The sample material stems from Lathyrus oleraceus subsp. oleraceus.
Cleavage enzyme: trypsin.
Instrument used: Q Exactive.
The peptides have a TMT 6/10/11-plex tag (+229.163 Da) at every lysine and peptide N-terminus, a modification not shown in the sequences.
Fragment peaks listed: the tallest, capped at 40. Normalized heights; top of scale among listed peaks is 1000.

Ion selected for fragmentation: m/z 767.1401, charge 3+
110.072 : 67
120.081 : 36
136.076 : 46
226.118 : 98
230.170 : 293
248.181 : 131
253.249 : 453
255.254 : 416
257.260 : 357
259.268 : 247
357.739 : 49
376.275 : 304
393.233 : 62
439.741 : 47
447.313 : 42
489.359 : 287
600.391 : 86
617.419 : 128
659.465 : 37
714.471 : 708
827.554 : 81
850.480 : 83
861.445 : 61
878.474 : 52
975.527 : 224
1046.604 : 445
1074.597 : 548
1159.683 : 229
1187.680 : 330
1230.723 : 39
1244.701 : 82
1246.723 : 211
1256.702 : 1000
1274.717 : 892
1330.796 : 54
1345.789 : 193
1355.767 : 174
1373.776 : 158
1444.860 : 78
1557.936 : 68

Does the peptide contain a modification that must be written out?
No modification to report.

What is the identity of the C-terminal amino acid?
K (lysine).

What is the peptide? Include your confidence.
YRPTMPVISVVIPQLK 99%

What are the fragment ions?
imm. Y = 136.076, int(PQ) = 226.118, whole tag = 230.170, y4 2+ = 357.739, y1 = 376.275, b1 = 393.233, b5 2+ = 439.741, y2 = 489.359, y3-NH3 = 600.391, y3 = 617.419, y4 = 714.471, y5 = 827.554, a5 = 850.480, b5-NH3 = 861.445, b5 = 878.474, b6 = 975.527, a7 = 1046.604, b7 = 1074.597, a8 = 1159.683, b8 = 1187.680, a9 = 1246.723, b9-H2O = 1256.702, b9 = 1274.717, a10 = 1345.789, b10-H2O = 1355.767, b10 = 1373.776

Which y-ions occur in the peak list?
y1, y2, y3, y4 and y5.

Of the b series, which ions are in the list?
b1, b5, b6, b7, b8, b9 and b10.

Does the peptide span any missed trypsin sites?
Count: 0.